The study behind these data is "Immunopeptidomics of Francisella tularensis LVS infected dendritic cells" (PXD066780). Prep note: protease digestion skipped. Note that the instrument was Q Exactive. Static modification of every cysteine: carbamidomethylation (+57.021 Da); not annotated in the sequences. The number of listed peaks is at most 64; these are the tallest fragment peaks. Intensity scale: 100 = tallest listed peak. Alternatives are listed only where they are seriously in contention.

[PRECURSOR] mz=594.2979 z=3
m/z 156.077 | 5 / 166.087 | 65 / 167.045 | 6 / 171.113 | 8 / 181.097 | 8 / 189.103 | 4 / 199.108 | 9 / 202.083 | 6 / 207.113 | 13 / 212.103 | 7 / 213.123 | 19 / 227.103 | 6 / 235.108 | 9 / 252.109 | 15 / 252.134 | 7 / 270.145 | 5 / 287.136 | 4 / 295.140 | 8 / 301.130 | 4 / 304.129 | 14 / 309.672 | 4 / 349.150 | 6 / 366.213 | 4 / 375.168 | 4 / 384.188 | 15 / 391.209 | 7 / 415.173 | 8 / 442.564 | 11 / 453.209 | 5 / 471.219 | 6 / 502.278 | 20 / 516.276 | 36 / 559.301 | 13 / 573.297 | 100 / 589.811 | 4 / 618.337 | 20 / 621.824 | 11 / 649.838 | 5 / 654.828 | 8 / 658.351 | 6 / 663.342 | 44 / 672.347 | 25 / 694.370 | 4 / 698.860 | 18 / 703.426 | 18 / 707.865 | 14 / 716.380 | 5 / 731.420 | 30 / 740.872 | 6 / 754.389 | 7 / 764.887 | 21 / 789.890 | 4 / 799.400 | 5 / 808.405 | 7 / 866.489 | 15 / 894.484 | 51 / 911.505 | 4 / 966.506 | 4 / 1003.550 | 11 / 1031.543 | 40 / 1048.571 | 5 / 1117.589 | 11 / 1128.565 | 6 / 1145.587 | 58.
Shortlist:
#1 FSRVQIYHNPTANSF [very strong]
Mods: none | Calculated monoisotopic mass: 1779.8693 Da | Precursor mass error: +1.5 ppm | Matched intensity: 81% | Taxon: Mus musculus | Stretches of unproven order: F1-S2, V4-Q5
Labelled peaks: 166.087 -> y1; 171.113 -> int. PT-CO; 181.097 -> int. PT-H2O; 199.108 -> int. PT; 202.083 -> int. NS; 207.113 -> a2; 212.103 -> int. NP; 235.108 -> b2; 252.109 -> int. HN; 252.134 -> int. PTA-H2O; 270.145 -> int. PTA; 287.136 -> int. TAN; 301.130 -> int. YH; 309.672 -> b5^2; 349.150 -> y3-H2O; 366.213 -> b6^2; 384.188 -> int. NPTA; 391.209 -> b3; 415.173 -> int. YHN; 471.219 -> int. PTANS; 516.276 -> b8^2; 573.297 -> b9^2; 618.337 -> b5; 621.824 -> b10^2; 663.342 -> b11-H2O^2; 672.347 -> b11^2; 698.860 -> b12-H2O^2; 703.426 -> a6; 707.865 -> b12^2; 731.420 -> b6; 764.887 -> b13^2; 799.400 -> b14-H2O^2; 808.405 -> b14^2; 866.489 -> a7; 894.484 -> b7; 1003.550 -> a8; 1031.543 -> b8; 1117.589 -> a9; 1128.565 -> b9-NH3; 1145.587 -> b9